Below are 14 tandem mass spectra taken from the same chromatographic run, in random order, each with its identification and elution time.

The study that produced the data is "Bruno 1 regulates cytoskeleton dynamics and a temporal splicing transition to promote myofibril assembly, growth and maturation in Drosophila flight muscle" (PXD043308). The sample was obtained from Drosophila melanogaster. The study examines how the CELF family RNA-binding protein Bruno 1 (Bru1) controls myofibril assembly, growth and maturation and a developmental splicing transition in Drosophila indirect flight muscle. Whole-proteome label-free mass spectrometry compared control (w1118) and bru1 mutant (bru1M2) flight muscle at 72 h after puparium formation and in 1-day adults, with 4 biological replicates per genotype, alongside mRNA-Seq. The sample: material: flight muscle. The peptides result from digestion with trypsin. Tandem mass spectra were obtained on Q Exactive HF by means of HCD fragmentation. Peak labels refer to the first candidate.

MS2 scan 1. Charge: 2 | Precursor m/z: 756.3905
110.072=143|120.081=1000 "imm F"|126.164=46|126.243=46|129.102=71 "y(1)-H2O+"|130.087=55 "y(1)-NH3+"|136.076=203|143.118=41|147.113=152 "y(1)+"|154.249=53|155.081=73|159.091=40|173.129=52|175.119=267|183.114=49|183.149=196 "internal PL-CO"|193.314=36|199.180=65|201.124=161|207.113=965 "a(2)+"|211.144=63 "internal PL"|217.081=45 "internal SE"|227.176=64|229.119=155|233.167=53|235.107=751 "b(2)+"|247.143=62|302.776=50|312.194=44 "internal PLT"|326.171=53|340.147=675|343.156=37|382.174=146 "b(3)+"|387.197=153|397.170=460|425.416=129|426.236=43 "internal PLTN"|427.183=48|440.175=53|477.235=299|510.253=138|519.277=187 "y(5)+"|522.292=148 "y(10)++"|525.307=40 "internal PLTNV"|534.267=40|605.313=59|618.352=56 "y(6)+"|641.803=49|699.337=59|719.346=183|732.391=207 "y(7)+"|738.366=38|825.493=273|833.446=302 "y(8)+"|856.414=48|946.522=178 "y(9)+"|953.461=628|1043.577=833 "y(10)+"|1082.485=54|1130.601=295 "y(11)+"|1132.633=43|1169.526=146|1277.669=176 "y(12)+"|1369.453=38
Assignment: SFFSPLTNVSEGVK
Conf.: near certain
Retention time: 63.9 min

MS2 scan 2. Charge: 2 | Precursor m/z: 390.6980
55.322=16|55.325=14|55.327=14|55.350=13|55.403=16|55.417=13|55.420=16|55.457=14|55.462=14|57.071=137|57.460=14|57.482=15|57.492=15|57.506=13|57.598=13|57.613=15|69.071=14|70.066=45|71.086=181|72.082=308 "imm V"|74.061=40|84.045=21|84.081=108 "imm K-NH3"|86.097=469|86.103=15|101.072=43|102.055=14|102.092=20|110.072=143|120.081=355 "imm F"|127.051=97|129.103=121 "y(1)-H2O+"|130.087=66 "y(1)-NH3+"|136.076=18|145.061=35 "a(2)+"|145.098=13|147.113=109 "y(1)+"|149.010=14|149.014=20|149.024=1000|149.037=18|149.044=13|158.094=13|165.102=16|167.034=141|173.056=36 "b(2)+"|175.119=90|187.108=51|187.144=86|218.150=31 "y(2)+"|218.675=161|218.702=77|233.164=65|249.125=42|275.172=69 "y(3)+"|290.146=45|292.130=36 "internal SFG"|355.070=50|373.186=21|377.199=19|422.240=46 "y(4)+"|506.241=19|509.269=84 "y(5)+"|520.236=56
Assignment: GDVSFGAK
Conf.: near certain
Retention time: 32.2 min

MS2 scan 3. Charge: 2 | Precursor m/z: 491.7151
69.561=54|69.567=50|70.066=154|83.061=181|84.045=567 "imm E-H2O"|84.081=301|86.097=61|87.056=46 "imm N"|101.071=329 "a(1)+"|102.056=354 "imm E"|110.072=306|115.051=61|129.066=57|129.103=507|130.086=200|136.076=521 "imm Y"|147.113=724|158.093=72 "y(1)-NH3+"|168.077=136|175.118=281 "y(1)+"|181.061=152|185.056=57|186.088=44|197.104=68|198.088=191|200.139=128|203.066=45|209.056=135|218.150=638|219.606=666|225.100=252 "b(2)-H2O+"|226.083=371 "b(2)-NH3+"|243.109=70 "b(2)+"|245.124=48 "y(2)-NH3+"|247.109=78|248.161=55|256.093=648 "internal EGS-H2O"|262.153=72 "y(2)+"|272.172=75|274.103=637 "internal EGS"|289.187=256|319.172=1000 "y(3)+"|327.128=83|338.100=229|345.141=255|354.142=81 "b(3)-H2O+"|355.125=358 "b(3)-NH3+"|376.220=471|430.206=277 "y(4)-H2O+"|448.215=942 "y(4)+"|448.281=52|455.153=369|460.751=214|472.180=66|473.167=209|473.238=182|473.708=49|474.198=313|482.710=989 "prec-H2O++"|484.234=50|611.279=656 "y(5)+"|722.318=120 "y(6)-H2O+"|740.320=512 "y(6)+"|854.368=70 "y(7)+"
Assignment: QNEYEGSR
Conf.: near certain
Retention time: 18.2 min

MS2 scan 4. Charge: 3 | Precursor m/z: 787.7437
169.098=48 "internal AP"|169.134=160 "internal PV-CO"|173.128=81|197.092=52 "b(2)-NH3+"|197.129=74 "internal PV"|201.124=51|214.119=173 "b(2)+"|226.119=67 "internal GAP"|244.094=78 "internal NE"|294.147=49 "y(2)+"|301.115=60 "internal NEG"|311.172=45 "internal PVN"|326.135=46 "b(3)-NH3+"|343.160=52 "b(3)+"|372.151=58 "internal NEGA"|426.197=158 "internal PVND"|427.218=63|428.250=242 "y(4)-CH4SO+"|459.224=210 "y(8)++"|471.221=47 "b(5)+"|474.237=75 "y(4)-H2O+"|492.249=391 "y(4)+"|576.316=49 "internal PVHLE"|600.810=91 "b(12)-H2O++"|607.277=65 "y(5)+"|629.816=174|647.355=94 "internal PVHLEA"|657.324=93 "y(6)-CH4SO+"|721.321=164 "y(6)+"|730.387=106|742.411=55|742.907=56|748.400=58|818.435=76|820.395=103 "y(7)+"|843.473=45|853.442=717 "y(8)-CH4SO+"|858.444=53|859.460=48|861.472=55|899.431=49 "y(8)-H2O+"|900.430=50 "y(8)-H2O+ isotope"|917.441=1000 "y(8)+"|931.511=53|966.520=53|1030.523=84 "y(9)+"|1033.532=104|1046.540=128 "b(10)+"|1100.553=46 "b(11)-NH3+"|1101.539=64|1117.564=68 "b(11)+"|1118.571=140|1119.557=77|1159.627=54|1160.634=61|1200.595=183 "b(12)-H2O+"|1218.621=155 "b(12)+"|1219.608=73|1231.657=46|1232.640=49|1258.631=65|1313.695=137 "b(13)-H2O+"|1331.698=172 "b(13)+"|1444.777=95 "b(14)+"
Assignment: VNEGAPVHLEATLIPVNDPTM[+15.9949]K
Conf.: near certain
Retention time: 58.8 min

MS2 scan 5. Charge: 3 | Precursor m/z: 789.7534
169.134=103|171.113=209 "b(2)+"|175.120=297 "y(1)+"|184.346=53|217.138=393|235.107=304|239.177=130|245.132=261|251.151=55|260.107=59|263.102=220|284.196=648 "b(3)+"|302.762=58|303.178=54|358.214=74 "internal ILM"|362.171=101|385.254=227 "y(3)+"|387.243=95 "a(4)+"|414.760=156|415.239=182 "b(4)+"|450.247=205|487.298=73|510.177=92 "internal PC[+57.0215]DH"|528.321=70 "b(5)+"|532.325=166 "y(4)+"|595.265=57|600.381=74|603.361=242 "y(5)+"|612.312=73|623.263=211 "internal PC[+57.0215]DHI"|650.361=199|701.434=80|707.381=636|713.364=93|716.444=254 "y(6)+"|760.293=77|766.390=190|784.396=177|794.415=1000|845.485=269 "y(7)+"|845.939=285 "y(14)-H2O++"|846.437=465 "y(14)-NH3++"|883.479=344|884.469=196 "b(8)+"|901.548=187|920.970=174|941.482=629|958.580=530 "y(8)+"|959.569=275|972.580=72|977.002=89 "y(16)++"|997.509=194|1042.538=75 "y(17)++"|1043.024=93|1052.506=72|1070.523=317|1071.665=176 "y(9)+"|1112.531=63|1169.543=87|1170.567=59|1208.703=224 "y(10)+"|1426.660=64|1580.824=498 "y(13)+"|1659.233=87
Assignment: GILMLMQPC[+57.0215]DHIIEIAFPLR
Conf.: near certain
Probable co-eluting peptide: DFVLHTAVNDGQEFSGSIFQR [z=3] - 263.102: b(2)+, 303.178: y(2)+, 362.171: b(3)+, 450.247: y(3)+, 612.312: b(5)+, 650.361: y(5)+, 707.381: y(6)+, 713.364: b(6)+, 784.396: b(7)+, 794.415: y(7)+, 941.482: y(8)+, 997.509: b(9)+, 1070.523: y(9)+, 1112.531: b(10)+, 1426.660: b(13)+
Retention time: 81.5 min

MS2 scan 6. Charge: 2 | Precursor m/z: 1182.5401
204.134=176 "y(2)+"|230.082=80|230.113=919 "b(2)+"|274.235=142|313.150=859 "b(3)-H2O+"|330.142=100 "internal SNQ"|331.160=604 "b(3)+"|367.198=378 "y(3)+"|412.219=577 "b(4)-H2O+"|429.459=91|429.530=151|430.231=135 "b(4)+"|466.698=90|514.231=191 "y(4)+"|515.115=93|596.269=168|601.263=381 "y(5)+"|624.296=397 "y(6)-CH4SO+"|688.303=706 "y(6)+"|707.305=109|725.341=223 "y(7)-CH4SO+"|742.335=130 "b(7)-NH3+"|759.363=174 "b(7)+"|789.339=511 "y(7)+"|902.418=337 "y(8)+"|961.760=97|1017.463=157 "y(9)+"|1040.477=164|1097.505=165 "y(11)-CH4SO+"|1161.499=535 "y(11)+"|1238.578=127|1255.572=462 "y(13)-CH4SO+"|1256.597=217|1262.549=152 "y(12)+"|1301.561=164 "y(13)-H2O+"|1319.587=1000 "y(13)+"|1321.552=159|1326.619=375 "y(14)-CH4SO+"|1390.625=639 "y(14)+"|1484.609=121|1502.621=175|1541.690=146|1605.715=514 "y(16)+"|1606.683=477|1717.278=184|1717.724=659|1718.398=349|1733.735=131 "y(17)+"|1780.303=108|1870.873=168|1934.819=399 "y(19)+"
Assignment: TQTVSNQSQAGTGSDLTSSM[+15.9949]YGK
Conf.: near certain
Retention time: 41.0 min

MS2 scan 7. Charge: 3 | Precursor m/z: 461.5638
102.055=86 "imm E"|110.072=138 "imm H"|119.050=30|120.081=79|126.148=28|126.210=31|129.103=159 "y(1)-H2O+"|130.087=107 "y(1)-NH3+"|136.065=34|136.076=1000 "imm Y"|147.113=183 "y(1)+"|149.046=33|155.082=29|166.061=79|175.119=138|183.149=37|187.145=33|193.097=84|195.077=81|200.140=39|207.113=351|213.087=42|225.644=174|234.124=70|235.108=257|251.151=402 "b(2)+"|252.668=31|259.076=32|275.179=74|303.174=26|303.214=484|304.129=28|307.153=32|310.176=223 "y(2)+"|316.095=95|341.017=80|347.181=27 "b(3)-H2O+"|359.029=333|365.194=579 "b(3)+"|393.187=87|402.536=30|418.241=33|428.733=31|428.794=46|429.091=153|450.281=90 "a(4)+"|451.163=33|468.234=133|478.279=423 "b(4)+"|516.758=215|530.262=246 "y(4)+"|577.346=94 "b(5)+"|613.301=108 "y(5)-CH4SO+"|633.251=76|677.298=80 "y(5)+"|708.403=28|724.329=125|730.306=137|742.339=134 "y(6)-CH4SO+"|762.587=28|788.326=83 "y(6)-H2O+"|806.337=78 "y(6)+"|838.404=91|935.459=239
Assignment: IHNIVEM[+15.9949]GYYK
Conf.: near certain
Retention time: 42.5 min

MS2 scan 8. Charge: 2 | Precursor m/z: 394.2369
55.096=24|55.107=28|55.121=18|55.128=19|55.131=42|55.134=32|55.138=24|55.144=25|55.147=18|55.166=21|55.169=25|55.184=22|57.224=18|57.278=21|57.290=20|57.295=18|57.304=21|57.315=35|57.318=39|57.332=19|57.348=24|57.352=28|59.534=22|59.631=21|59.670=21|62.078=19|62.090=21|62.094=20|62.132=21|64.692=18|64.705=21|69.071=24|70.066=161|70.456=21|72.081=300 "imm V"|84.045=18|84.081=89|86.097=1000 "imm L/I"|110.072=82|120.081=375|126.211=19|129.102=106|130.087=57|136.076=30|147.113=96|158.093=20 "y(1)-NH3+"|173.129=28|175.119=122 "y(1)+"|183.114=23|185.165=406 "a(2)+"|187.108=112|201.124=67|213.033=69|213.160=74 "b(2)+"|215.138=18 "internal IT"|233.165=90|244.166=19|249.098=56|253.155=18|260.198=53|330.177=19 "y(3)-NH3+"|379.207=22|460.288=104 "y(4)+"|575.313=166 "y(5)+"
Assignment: IVDITAR
Conf.: very likely
Retention time: 38.2 min

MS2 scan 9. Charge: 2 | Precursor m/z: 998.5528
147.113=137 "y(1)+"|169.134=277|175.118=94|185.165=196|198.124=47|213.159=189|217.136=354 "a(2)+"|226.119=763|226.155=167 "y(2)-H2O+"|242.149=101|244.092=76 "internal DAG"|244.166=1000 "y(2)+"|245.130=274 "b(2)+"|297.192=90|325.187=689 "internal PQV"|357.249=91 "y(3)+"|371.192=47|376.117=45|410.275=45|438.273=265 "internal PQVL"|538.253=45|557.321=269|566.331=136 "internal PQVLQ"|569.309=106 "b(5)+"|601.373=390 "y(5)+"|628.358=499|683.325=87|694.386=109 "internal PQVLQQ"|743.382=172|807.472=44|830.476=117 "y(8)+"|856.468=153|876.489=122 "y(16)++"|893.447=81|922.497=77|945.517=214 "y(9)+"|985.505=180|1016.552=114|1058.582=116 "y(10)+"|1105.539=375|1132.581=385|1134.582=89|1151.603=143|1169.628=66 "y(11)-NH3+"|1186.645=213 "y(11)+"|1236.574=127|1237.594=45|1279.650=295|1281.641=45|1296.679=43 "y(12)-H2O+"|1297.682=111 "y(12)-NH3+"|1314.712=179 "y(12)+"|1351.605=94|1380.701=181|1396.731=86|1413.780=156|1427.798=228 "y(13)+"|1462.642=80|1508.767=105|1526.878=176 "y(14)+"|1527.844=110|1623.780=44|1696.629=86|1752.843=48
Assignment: LMPQVLQQLDAGTPFIPK
Conf.: near certain
Probable co-eluting peptide: IMEDQTFFELDAPVWR [z=2] - 175.118: y(1)+, 557.321: y(4)+, 628.358: y(5)+, 743.382: y(6)+, 856.468: y(7)+, 985.505: y(8)+, 1132.581: y(9)+, 1279.650: y(10)+, 1380.701: y(11)+, 1623.780: y(13)+
Retention time: 75.7 min

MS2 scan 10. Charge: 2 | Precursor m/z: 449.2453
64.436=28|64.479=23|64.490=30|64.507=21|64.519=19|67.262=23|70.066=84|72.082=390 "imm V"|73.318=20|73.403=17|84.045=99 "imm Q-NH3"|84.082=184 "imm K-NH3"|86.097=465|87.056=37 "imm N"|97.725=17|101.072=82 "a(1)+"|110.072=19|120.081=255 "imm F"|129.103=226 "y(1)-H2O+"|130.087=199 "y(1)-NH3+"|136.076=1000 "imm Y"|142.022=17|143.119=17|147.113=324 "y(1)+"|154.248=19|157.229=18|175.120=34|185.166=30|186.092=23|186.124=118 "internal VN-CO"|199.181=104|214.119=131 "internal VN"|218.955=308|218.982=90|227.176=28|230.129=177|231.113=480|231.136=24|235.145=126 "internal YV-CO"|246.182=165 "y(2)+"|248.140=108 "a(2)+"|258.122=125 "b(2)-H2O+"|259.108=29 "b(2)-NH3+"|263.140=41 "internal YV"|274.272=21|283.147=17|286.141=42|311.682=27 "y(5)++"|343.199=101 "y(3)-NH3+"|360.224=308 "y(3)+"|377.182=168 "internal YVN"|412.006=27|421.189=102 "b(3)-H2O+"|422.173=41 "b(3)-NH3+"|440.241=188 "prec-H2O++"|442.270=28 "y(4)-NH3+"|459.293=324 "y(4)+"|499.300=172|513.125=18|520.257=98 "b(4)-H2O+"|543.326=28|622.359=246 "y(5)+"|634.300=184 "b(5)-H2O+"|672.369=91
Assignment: QFYVNVK
Conf.: near certain
Retention time: 44.9 min

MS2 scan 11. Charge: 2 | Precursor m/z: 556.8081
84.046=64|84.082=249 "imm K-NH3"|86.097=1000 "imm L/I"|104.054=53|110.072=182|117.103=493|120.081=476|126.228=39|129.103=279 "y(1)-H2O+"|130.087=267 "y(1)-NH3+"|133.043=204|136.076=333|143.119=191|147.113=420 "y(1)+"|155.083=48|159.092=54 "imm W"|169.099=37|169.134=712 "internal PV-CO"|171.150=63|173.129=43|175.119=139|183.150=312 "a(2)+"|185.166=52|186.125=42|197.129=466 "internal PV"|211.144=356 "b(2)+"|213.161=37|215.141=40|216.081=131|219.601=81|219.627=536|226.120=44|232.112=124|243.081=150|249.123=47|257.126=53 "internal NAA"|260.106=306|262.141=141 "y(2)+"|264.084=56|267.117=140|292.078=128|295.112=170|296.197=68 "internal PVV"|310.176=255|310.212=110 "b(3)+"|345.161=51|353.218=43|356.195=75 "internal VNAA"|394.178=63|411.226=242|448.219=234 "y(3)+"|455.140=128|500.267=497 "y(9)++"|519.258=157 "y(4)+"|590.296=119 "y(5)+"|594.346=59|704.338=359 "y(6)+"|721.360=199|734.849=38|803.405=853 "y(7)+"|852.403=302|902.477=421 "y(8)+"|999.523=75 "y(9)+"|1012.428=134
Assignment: LPVVNAAWDK
Conf.: near certain
Retention time: 53.3 min

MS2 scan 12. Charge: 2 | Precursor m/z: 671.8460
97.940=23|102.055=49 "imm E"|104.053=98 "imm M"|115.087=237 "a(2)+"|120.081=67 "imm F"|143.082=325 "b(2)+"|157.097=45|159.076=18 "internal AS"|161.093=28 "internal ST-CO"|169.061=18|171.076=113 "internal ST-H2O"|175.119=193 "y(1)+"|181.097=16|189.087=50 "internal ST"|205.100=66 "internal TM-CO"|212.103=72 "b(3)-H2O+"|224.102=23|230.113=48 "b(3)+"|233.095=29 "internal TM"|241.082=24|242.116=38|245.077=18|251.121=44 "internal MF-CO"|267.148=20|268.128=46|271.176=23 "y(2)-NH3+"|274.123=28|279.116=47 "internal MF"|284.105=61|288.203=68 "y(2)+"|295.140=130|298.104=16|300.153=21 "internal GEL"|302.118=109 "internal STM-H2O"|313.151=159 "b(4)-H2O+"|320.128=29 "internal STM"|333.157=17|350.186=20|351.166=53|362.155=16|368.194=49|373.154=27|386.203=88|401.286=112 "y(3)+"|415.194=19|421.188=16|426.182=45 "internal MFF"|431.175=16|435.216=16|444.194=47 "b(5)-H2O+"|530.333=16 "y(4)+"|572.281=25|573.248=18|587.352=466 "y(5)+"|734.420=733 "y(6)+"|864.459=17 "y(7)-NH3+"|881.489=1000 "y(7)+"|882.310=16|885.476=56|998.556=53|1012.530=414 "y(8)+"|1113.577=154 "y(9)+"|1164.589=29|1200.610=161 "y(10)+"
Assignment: AASTMFFGELLR
Conf.: near certain
Retention time: 71.3 min

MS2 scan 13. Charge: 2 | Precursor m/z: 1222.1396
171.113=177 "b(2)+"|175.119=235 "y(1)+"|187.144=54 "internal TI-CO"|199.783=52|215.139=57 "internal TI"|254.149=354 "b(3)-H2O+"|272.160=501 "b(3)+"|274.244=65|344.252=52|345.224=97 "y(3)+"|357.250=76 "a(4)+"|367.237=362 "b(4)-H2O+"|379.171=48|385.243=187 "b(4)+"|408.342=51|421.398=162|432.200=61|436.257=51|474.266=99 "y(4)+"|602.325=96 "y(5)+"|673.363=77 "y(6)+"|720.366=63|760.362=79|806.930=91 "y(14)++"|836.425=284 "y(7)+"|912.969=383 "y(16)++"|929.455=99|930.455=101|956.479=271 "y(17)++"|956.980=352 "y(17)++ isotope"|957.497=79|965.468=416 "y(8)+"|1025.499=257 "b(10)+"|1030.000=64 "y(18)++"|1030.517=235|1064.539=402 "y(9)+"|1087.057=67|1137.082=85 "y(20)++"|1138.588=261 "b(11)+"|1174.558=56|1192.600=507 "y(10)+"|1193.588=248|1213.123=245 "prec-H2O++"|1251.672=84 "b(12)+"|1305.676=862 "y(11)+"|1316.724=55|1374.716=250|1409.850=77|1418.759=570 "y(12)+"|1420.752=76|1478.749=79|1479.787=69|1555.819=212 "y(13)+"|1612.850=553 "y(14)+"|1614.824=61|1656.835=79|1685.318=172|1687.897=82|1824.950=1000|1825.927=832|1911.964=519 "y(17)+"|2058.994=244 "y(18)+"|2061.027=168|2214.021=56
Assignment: AVTIFSPDGHLLQVEYAQEAVR
Conf.: near certain
Retention time: 67.1 min

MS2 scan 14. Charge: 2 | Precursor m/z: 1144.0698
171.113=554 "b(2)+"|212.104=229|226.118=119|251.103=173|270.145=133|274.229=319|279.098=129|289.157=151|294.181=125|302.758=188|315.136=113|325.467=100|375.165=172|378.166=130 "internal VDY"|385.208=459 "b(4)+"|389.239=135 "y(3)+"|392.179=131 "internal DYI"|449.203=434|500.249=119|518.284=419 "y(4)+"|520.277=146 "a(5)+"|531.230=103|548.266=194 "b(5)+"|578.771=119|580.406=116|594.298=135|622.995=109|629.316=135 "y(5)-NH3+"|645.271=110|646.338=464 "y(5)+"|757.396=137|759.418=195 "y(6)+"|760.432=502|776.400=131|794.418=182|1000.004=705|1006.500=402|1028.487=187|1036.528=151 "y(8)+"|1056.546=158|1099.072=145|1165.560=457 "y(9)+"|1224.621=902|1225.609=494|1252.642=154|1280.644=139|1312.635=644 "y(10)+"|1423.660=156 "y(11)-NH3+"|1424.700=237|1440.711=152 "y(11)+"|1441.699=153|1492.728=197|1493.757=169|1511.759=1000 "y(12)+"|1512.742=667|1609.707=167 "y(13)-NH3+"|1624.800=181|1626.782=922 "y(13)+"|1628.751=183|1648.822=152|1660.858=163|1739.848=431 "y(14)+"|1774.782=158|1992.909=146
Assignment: AVVDYIDAQFENYLQEELK
Conf.: very likely
Retention time: 83.9 min